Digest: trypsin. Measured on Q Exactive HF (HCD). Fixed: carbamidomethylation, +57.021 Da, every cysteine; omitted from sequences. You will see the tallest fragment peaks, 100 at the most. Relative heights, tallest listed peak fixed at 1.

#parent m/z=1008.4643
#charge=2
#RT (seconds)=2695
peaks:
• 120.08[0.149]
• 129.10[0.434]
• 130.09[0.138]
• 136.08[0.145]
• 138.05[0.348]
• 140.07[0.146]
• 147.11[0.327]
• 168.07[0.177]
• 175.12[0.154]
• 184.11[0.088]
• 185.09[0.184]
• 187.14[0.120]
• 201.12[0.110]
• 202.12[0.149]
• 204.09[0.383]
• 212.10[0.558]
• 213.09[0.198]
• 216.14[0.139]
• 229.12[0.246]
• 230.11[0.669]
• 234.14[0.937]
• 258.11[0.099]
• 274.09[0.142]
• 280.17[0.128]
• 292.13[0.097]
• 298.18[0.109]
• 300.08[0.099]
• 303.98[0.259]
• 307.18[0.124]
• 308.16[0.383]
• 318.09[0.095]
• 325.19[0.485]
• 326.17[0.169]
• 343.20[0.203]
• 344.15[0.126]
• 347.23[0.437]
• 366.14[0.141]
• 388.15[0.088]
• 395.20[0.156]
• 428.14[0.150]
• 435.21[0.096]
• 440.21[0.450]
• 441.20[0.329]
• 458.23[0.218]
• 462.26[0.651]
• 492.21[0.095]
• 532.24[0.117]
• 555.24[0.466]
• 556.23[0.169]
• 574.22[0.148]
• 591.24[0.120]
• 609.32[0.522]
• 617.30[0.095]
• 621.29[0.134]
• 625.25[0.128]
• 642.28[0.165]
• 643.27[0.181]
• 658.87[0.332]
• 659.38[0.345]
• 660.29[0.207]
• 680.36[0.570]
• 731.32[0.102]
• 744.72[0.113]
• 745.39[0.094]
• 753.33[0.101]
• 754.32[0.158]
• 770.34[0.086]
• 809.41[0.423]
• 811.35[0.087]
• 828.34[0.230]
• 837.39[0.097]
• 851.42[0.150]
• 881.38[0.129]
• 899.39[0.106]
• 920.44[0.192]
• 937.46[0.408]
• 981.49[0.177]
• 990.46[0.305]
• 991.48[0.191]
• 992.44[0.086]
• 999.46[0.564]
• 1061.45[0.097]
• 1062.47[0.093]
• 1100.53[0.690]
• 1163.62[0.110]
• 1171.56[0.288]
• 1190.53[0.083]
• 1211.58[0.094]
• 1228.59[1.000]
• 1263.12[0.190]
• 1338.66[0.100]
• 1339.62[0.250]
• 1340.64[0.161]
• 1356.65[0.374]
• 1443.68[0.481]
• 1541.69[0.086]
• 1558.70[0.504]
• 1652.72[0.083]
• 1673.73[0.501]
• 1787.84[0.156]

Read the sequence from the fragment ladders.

Precursor (2+) at m/z 1008.4643: neutral mass 2014.914 Da.

From a start of water plus a proton (19.018), the y ions read from the C-terminal end:
y1 147.11: +128.09 = K
y2 234.14: +87.03 = S
y3 347.23: +113.09 = L/I
y4 462.26: +115.03 = D
y5 609.32: +147.06 = F
y6 680.36: +71.04 = A
y7 809.41: +129.05 = E
y8 937.46: +128.05 = Q
y9 1100.53: +163.07 = Y
y10 1171.56: +71.03 = A
y11 1228.59: +57.03 = G
y12 1356.65: +128.06 = Q
y13 1443.68: +87.03 = S
y14 1558.70: +115.02 = maybe D
y15 1673.73: +115.03 = D
End of the y ladder to MH+: 342.19 = possibly R + W (order not shown)

For the b series, read from the N-terminus and start from a proton (1.007):
b2 230.11: +229.10 = possibly Q + T (order not shown)
b3 343.20: +113.09 = L/I
b4 458.23: +115.03 = D
b6 660.29: +202.06 = possibly A + M, or D + S (order not shown)

The steps fix <gap 229.10>LD<gap 115.02>SQGAYQEAFDLSK, where a mass stands for residues that they leave open. Each L may be isoleucine.

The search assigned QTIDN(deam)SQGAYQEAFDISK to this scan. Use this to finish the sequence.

QT accounts for the 229.10 gap (calc. 229.106).
N(deam) accounts for the 115.02 gap (calc. 115.027).
Whole peptide: calculated 2014.912 Da, measured 2014.914.

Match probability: 99%
Matched peaks: 1228.59 y11, 234.14 y2, 1100.53 y9, 230.11 b2, 462.26 y4, 680.36 y6, 999.46 precursor-H2O++, 212.10 b2-H2O, 609.32 y5, 1558.70 y14, 1673.73 y15, 325.19 b3-H2O, 1443.68 y13, 555.24 b5-H2O, 440.21 b4-H2O, 347.23 y3, 129.10 y1-H2O, 809.41 y7, 937.46 y8, 1356.65 y12, 441.20 b4-NH3, 147.11 y1, 1171.56 y10, 1339.62 y12-NH3, 229.12 ID internal, 828.34 b8-NH3, 458.23 b4, 660.29 b6, 343.20 b3, 213.09 b2-NH3, 920.44 y8-NH3, 556.23 b5-NH3, 326.17 b3-NH3, 642.28 b6-H2O, 120.08 imm(F), 202.12 a2, 136.08 imm(Y), 216.14 y2-H2O, 130.09 y1-NH3, 201.12 IS internal, 300.08 DN(deam)S-H2O internal, 258.11 QE internal, 1061.45 b10-H2O, 492.21 AYQE internal, 318.09 DN(deam)S internal, 388.15 N(deam)SQG internal, 770.34 b7-H2O, 1541.69 y14-NH3